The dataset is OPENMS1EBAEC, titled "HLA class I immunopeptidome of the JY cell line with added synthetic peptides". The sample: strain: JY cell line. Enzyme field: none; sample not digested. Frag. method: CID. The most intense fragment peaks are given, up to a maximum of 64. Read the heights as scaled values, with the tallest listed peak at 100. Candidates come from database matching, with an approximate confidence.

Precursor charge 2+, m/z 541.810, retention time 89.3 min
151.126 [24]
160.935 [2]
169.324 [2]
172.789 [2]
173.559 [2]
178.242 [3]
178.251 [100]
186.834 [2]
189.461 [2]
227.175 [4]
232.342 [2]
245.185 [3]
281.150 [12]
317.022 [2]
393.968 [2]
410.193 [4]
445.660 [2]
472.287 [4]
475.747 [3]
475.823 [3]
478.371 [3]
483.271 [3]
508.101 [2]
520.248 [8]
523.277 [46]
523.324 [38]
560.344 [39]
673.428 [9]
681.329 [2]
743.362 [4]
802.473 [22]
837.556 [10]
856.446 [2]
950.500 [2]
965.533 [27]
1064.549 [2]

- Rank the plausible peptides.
  ILIGYLEYV, confident

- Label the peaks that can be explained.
  y2+ at 281.150, y3+ at 410.193, y4+ at 523.277, y6+ at 743.362, y7+ at 856.446, b2+ at 227.175, b5+ at 560.344, b6+ at 673.428, b7+ at 802.473, b8+ at 965.533

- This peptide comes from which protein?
  Histone acetyltransferase p300 (EP300, Q09472), residues 1417 to 1425 (other genes whose proteins hold it: 1).

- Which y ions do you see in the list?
  y2, y3, y4, y6 and y7.